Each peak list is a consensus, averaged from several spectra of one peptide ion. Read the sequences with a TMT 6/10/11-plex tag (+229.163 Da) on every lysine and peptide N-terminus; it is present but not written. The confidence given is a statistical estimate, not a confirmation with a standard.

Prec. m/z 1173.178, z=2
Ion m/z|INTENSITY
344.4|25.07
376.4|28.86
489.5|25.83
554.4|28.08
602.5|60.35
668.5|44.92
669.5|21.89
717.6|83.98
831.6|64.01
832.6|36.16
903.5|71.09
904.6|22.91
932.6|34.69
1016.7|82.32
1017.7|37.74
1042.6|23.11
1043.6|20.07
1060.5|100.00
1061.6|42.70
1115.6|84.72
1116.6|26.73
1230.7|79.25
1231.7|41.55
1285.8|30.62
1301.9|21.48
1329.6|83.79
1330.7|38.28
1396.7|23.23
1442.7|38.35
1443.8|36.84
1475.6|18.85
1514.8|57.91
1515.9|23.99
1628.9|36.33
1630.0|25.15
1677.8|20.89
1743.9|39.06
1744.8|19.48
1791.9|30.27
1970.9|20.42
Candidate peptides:
  NPINYTQVAVLADDILK - 99%
PTMs: only the fixed ones | Chemical formula: C101[13C]8H179N23[15N]2O31 | Calculated mass: 2344.3408 Da | Cleavages seen: 13 of 16
Fragment annotation: b1 = 344.4 | y1 = 376.4 | y2 = 489.5 | b3 = 554.4 | y3 = 602.5 | b4 = 668.5 | b4 isotope = 669.5 | y4 = 717.6 | b5 = 831.6 | y6 = 903.5 | b6 = 932.6 | y7 = 1016.7 | y7 isotope = 1017.7 | b7-H2O = 1042.6 | b7 = 1060.5 | b7 isotope = 1061.6 | y8 = 1115.6 | y8 isotope = 1116.6 | b9 = 1230.7 | b9 isotope = 1231.7 | y10 = 1285.8 | b10 = 1329.6 | b10 isotope = 1330.7 | y11-NH3 = 1396.7 | b11 = 1442.7 | b11 isotope = 1443.8 | y12 = 1514.8 | y12 isotope = 1515.9 | b13 = 1628.9 | b13 isotope = 1630.0 | y13 = 1677.8 | b14 = 1743.9 | b14 isotope = 1744.8 | y14 = 1791.9

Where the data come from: Organism: Zea mays. Fragmentation by CID. Fragment masses are of low resolution, good to about 0.5 m/z.